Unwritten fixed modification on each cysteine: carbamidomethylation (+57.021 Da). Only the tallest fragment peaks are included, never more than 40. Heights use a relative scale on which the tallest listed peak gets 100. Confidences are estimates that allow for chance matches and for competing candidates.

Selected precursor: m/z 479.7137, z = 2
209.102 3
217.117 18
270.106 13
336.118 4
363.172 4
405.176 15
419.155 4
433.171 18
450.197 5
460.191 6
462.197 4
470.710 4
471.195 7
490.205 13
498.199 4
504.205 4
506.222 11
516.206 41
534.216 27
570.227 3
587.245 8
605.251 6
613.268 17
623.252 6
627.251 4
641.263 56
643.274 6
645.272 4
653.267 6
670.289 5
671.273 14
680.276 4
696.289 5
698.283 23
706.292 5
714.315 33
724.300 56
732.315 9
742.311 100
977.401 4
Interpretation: HAPGDYTPT
Posterior probability: 0.99
Chemical formula: C42H59N11O15 | Mass error: -6.6 ppm | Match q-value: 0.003 | Observed mass: 957.413 Da | Peptide ends: one end was not made by the enzyme
Peak identities:
209.102 3 b2
217.117 18 y2
270.106 13 int(PGD)
336.118 4 int(GDY)
363.172 4 b4
405.176 15 unknown
419.155 4 unknown
433.171 18 int(PGDY)
450.197 5 unknown
460.191 6 b5-H2O
462.197 4 unknown
470.710 4 prec-H2O++
471.195 7 unknown
490.205 13 unknown
498.199 4 unknown
504.205 4 unknown
506.222 11 unknown
516.206 41 unknown
534.216 27 int(PGDYT)
570.227 3 unknown
587.245 8 unknown
605.251 6 unknown
613.268 17 a6
623.252 6 b6-H2O
627.251 4 unknown
641.263 56 b6
643.274 6 unknown
645.272 4 unknown
653.267 6 y6
670.289 5 unknown
671.273 14 unknown
680.276 4 unknown
696.289 5 unknown
698.283 23 unknown
706.292 5 unknown
714.315 33 a7
724.300 56 b7-H2O
732.315 9 y7-H2O
742.311 100 b7
977.401 4 unknown

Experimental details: Proteolysis: trypsin. Analysis was carried out on timsTOF Pro.